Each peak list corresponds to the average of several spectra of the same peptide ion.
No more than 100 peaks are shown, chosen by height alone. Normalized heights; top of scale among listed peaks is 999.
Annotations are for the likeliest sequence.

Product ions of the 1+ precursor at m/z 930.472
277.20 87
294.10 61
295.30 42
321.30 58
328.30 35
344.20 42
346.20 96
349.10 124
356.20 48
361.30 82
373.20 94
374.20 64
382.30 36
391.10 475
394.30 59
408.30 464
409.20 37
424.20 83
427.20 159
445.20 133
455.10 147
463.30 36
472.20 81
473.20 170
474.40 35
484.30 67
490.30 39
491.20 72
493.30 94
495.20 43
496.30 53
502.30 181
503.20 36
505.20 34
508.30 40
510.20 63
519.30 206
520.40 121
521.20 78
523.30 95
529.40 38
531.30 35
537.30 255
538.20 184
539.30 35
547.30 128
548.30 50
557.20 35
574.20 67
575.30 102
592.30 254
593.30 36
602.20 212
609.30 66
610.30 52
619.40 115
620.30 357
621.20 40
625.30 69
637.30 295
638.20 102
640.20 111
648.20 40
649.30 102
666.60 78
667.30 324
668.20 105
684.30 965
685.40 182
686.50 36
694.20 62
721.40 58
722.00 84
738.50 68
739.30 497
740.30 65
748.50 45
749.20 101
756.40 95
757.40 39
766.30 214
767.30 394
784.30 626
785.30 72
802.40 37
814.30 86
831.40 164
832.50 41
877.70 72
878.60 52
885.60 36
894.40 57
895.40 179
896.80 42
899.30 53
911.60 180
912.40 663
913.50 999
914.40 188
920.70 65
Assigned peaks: 408.30 (y3 +NFK), 537.30 (y4 +E), 684.30 (y5 +F), 831.40 (y6 +F), 523.30 (b4), 637.30 (b5 +N), 784.30 (b6 +F), 277.20 (y2-NH3), 391.10 (y3-NH3), 519.30 (y4-H2O), 667.30 (y5-NH3), 620.30 (b5-NH3), 766.30 (b6-H2O), 767.30 (b6-NH3), 756.40 (a6), 912.40 (prec-H2O), 409.20 (y3+i), 621.20 (b5-NH3+i), 638.20 (b5+i), 668.20 (y5-NH3+i), 685.40 (y5+i), 785.30 (b6+i), 832.50 (y6+i)
Peptide candidates:
1. VFFENFK: firm
Modified residues: none
Formula: C47H63N9O11
Calculated mass: 929.4647 Da
Share of listed intensity explained: 45%
Cleavages seen: 6 of 6
Taxon: Rattus norvegicus
Stretches of unproven order: none

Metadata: This one is from Rattus norvegicus. Fragmentation: CID. The fragment scans are low resolution (about ±0.5 m/z).